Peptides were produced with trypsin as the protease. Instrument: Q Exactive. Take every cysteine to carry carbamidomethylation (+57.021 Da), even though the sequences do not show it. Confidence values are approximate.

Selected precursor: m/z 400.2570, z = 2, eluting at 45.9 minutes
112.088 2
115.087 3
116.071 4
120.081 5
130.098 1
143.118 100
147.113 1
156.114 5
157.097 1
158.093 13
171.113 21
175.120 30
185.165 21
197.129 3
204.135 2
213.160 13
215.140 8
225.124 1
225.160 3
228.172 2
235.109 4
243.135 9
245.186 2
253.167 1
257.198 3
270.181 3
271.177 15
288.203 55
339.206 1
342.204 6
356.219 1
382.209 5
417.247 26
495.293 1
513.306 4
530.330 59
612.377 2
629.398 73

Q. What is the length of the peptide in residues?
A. 7 residues.

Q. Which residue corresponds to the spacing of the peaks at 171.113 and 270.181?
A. The distance between the peaks is 99.068, which fits the residue mass of valine (V), 99.068.

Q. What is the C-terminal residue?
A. The residue is arginine (R).

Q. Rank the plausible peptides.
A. GIVLELR
Confidence: fairly confident

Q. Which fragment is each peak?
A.
y1: 175.120
y2: 288.203
y3: 417.247
y4: 530.330
y5: 629.398
b2: 171.113
b3: 270.181
y1-NH3: 158.093
y2-NH3: 271.177
y4-NH3: 513.306
y5-NH3: 612.377
a2: 143.118
int IV-CO: 185.165
int IV: 213.160
int LE-CO: 215.140
int LE-H2O: 225.124
int LE: 243.135
int VLE: 342.204
int LEL: 356.219
Imm-R-NH3: 112.088

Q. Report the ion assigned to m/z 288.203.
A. What appears at m/z 288.203 is y2, namely the last 2 residues (LR), charge 1+.